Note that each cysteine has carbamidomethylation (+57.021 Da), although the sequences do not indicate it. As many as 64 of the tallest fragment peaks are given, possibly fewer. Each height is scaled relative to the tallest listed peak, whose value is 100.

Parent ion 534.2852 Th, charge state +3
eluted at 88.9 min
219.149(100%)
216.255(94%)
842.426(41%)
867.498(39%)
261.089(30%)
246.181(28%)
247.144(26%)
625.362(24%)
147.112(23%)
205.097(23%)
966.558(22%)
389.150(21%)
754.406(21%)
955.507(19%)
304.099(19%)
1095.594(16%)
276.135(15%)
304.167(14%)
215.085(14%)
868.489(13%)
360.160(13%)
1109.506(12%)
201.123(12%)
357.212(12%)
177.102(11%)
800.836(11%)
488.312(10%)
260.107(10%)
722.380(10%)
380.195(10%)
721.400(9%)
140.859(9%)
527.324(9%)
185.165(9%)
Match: VFGAMEVLEHLEVK
How sure: 99%
Chemical formula: C73H117N17O21S; Calculated mass: 1599.8331 Da; Error: +0.4 ppm; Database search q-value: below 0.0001; Protein: Nucleoporin 210 (NUP210, F1MPW7); Organism: Bos taurus; Observed mass: 1599.834 Da
Peak assignments: 147.112 -> y1, 246.181 -> y2, 488.312 -> y4, 625.362 -> y5, 754.406 -> y6, 867.498 -> y7, 966.558 -> y8, 1095.594 -> y9, 247.144 -> b2, 304.167 -> b3, 357.212 -> y3-H2O, 219.149 -> a2, 177.102 -> internal FG-CO, 205.097 -> internal FG, 260.107 -> internal GAM, 261.089 -> internal ME, 276.135 -> internal FGA, 360.160 -> internal MEV, 380.195 -> internal LEH, 389.150 -> internal GAME

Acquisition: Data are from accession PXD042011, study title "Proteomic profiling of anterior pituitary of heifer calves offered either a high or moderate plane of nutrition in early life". The biological source of the sample is Bos taurus. Recorded for this sample: material: anterior pituitary; time: 21 weeks of age. Enzyme used for proteolysis: trypsin. Acquisition details: instrument Q Exactive HF, fragmentation HCD.